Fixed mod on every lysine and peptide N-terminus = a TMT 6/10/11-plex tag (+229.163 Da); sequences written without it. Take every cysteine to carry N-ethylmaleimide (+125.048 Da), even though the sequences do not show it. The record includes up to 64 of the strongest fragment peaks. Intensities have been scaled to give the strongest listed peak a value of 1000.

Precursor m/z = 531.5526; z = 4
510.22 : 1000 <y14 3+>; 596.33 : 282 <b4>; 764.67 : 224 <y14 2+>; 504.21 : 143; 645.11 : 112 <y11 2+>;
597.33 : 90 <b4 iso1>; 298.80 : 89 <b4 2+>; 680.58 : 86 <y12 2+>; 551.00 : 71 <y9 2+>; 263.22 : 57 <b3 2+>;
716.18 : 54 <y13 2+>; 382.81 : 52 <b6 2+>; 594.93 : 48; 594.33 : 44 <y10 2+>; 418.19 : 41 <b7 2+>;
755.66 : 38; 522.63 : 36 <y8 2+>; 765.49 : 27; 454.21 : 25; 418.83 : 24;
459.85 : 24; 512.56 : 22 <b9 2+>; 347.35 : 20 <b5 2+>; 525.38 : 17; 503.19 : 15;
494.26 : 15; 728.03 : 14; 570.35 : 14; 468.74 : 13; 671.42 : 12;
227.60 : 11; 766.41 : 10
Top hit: SHAAPAATSGFVGAVGHK
Probability: 99%
PTMs: only the fixed ones
Calculated mass: 2122.1689 Da
Cleavages seen: 8 of 17
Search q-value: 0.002
Species: Mus musculus
Observed mass: 2122.181 Da

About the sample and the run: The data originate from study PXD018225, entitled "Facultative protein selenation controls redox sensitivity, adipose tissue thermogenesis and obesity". Sampled organism(s): Mus musculus. Proteins were proteolysed with trypsin. Acquisition: CID on LTQ Orbitrap Velos. The fragment scans are low resolution (about ±0.5 m/z).